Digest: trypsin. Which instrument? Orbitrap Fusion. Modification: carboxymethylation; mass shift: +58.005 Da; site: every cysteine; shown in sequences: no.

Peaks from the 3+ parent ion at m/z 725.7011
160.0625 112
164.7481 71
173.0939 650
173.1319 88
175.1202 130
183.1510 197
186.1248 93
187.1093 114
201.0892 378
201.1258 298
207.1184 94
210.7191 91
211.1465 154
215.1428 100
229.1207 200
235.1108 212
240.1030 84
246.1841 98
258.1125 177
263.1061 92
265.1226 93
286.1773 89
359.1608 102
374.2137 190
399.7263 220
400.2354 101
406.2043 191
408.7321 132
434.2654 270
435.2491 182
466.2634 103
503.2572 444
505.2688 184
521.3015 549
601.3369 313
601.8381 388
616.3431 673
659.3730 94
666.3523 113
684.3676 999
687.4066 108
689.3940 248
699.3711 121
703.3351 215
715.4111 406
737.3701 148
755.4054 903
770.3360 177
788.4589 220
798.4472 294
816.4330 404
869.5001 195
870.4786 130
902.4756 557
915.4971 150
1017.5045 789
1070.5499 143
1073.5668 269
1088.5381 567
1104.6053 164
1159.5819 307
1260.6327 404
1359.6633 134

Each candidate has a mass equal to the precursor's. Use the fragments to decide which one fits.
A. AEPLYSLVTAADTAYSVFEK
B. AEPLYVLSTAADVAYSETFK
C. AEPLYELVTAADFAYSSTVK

Selected: C, AEPLYELVTAADFAYSSTVK. Matched b and y ion counts: 1 for A, 1 for B and 13 for C.

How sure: firm, 99%
Fragment assignments:
684.3676  y6
755.4054  y7
1017.5045  y9
616.3431  PLYEL internal
173.0939  a2
1088.5381  y10
902.4756  y8
521.3015  y5
503.2572  EPLY internal
715.4111  PLYELV internal
816.4330  b7
1260.6327  y12
201.0892  b2
1159.5819  y11
201.1258  VT internal
434.2654  y4
703.3351  b6
235.1108  AY internal
183.1510  PL-CO internal
406.2043  LYE internal
374.2137  PLY internal
258.1125  AAD internal
211.1465  PL internal
915.4971  b8
666.3523  y6-H2O
359.1608  TAAD internal
246.1841  y2
263.1061  DF internal
173.1319  VT-CO internal